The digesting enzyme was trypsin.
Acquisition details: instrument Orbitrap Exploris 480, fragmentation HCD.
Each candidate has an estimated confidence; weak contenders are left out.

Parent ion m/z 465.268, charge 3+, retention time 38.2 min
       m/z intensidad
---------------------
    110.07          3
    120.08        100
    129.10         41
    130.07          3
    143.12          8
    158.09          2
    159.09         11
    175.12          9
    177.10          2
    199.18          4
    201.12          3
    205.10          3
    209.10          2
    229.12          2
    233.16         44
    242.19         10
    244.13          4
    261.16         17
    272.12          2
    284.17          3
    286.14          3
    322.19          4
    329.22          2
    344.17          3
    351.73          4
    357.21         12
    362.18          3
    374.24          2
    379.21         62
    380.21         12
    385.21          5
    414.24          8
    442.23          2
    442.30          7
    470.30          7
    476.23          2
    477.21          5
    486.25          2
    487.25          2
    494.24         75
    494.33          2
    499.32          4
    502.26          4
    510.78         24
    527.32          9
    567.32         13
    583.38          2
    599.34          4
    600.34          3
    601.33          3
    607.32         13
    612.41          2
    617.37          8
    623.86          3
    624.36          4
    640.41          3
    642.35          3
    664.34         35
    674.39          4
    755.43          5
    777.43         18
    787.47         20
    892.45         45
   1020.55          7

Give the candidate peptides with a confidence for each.
FLLKDIGLDGFR
Estimated confidence: 99%

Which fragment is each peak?
175.12 is y1 +R; 322.19 is y2 +F; 379.21 is y3 +G; 494.24 is y4 +D; 607.32 is y5 +L; 664.34 is y6 +G; 777.43 is y7 +I; 892.45 is y8 +D; 1020.55 is y9 +K; 510.78 is y9^2+; 567.32 is y10^2+ +L; 623.86 is y11^2+ +L; 261.16 is b2 +FL; 374.24 is b3 +L; 617.37 is b5 +KD; 787.47 is b7 +IG; 158.09 is y1-NH3; 362.18 is y3-NH3; 476.23 is y4-H2O; 477.21 is y4-NH3; 380.21 is y7-H2O^2+; 502.26 is y9-NH3^2+; 600.34 is b5-NH3; 357.21 is b6-NH3^2+; 601.33 is b11-H2O^2+; 233.16 is a2; 177.10 is int(GF-CO); 201.12 is int(DI-CO); 205.10 is int(GF); 229.12 is int(DI); 242.19 is int(LK); 244.13 is int(KD); 286.14 is int(DIG); 414.24 is int(KDIG); 470.30 is int(LLKD); 120.08 is imm. F; 624.36 is y11^2+ iso1

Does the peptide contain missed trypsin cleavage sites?
1 in total, after K4.

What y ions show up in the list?
y1, y2, y3, y4, y5, y6, y7, y8, y9, y10 and y11.

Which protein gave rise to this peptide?
Ferredoxin--nitrite reductase (Celly_1972, F0RD93, Cellulophaga lytica), residues 255 to 266.

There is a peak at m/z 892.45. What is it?
That's y8 at m/z 892.45, in other words the last 8 residues (DIGLDGFR), charge 1+.